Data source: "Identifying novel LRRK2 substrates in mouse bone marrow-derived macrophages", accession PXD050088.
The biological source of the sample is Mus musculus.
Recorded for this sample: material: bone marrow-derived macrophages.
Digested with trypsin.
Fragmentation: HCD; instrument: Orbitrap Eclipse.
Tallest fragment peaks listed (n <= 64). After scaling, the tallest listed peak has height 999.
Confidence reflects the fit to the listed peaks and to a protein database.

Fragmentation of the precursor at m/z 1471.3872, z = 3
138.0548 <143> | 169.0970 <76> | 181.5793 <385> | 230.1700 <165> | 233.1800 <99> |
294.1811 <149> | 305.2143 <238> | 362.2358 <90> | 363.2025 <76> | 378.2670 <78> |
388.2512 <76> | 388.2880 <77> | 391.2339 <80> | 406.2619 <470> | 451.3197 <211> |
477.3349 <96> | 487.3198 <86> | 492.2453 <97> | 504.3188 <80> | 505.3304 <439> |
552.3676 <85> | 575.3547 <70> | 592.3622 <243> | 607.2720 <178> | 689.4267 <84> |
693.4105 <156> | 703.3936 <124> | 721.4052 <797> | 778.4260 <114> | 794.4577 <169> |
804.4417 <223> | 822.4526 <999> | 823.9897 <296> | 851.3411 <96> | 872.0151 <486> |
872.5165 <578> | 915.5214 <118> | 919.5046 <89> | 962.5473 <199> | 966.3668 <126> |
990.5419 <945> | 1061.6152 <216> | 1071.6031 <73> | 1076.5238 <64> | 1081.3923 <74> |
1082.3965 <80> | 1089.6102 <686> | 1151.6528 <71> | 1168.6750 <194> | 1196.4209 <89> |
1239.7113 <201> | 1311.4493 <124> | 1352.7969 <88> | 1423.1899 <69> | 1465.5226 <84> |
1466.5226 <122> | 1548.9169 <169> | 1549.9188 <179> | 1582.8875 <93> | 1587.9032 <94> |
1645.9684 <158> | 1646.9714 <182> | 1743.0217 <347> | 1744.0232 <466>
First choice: (tmtpro)-TVSETPAVPPVSEDEDDDDDAT(ph)PPPVIAPRPEHTK(tmtpro) (0.55) / (tmtpro)-TVSETPAVPPVS(ph)EDEDDDDDATPPPVIAPRPEHTK(tmtpro) (0.45)
The site of the modification is ambiguous.
Source protein: non-specific serine/threonine protein kinase (Pak1, G5E884)
Position in protein: 163-197
Protein's organism: Mus musculus
Matched peaks, assuming the first: 169.0970 internal-PA, 294.1811 internal-VPP, 305.2143 whole tag, 378.2670 a1, 391.2339 internal-PPPV, 406.2619 b1, 451.3197 y1, 477.3349 a2, 487.3198 b2-H2O, 504.3188 internal-PPPVI, 505.3304 b2, 552.3676 y2, 575.3547 internal-PPPVIA, 592.3622 b3, 689.4267 y3, 693.4105 a4, 703.3936 b4-H2O, 721.4052 b4, 794.4577 a5, 804.4417 b5-H2O, 822.4526 b5, 872.0151 y13++, 872.5165 y13++ 13C, 915.5214 y5, 919.5046 b6, 962.5473 a7, 990.5419 b7, 1061.6152 a8, 1089.6102 b8, 1151.6528 y7-NH3, 1168.6750 y7, 1239.7113 y8, 1352.7969 y9, 1548.9169 y11, 1549.9188 y11 13C, 1645.9684 y12, 1646.9714 y12 13C, 1743.0217 y13, 1744.0232 y13 13C